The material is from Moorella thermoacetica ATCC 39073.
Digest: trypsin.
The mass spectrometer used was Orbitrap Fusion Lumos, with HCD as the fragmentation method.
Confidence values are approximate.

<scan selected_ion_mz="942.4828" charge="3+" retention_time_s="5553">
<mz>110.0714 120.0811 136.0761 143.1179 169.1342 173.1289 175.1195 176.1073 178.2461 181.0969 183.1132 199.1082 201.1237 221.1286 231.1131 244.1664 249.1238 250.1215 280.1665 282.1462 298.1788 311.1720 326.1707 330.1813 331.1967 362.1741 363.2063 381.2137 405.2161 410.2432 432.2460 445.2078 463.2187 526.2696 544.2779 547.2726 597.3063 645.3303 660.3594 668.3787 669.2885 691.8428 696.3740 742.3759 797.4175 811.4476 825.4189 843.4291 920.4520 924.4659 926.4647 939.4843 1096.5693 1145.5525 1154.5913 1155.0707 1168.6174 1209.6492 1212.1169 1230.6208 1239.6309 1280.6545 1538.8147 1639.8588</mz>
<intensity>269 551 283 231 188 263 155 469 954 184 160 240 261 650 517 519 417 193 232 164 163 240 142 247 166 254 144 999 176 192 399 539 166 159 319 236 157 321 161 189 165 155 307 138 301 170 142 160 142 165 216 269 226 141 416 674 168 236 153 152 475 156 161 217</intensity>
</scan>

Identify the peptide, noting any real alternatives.
FTVGITDDVTHTSLEIK[Acetyl]EHIDTSPK (confidence 90%)

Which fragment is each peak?
  110.0714 Imm-H
  120.0811 Imm-F
  143.1179 Imm-K(ac)
  173.1289 internal TV-CO
  183.1132 internal TV-H2O
  201.1237 internal TV
  221.1286 a2
  231.1131 b2-H2O
  244.1664 y2
  249.1238 b2
  330.1813 b3-H2O
  331.1967 y3
  405.2161 b4
  432.2460 y4
  547.2726 y5
  660.3594 y6
  797.4175 y7
  926.4647 y8
  939.4843 y16 2+
  1096.5693 y9
  1145.5525 y20-H2O 2+
  1209.6492 y10
  1230.6208 y22-H2O 2+
  1239.6309 y22 2+
  1280.6545 y23-NH3 2+
  1538.8147 y13
  1639.8588 y14

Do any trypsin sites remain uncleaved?
Count: 0.

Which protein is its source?
Pyruvate:ferredoxin oxidoreductase (Moth_0064, Q2RMD6), residues 388 to 412.

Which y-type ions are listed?
y2, y3, y4, y5, y6, y7, y8, y9, y10, y13, y14, y16 and y22.

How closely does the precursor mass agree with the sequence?
The theoretical value, m/z 942.4783, yields a relative error of +4.8 ppm.